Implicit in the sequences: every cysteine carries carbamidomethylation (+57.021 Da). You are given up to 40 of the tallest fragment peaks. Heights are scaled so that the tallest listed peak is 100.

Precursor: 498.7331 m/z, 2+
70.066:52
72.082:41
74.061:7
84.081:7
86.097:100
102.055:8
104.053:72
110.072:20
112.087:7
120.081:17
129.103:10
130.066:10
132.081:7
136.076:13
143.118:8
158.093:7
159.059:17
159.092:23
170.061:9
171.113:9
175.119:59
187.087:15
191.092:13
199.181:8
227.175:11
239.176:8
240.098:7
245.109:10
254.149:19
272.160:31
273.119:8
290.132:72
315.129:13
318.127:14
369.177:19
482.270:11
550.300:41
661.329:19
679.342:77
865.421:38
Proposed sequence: MWEFLDR - 99%
Mods: none
Matched intensity: 60%
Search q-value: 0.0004
Organism: Streptomyces rimosus
Annotation: 86.10 imm. L/I; 102.06 imm. E; 104.05 imm. M; 112.09 imm. R-NH3; 120.08 imm. F; 158.09 y1-NH3; 159.09 imm. W; 175.12 y1; 273.12 y2-NH3; 290.13 a2; 318.13 b2; 550.30 y4; 661.33 y5-H2O; 679.34 y5; 865.42 y6

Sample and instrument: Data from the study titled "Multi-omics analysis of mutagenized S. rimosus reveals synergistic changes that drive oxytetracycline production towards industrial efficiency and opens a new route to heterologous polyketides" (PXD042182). This sample is of Streptomyces rimosus subsp. rimosus origin. Sample details: material: cells. The proteins had been digested by trypsin. Acquisition was done on Q Exactive HF. Charge deconvolution was applied to those fragments whose charge was readable.